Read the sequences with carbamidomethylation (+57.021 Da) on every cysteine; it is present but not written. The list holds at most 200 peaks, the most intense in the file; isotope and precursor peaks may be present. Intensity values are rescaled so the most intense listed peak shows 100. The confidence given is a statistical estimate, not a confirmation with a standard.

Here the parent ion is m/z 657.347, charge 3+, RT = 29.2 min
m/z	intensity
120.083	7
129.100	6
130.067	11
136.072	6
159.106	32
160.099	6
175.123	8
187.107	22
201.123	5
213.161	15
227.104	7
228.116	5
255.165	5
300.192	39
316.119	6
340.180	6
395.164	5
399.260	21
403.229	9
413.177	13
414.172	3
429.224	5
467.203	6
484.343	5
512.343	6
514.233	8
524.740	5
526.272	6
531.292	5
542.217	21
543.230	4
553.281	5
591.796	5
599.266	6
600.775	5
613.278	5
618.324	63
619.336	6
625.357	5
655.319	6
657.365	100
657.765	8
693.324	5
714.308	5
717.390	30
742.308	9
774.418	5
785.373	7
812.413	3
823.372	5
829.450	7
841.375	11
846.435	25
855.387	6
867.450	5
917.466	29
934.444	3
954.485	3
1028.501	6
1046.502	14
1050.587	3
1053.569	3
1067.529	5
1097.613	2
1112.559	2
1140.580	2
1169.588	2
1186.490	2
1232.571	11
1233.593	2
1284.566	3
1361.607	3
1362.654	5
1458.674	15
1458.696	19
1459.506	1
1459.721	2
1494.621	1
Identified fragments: 403.229 y3 +EVR, 531.292 y4 +Q, 618.324 y5 +S, 717.390 y6 +V, 846.435 y7 +E, 917.466 y8 +A, 1046.502 y9 +E, 1232.571 y10 +W, 1361.607 y11 +E, 1458.696 y12 +P, 187.107 b2 +SV, 300.192 b3 +L, 399.260 b4 +V, 512.343 b5 +I, 1053.569 b9, 1028.501 y9-H2O, 213.161 int VL, 227.104 int PE, 742.308 int PEWEAE
Candidate: SVLVIPEWEAEVSQEVR
Reliability: low
Not ruled out: SVLVLPEWEAEVSQEVR (low)
Observed mass: 1969.019 Da

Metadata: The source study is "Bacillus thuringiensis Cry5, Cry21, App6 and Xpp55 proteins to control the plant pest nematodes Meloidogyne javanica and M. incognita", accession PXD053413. The sample material stems from Bacillus thuringiensis. Digest: trypsin. Spectra from TripleTOF 6600.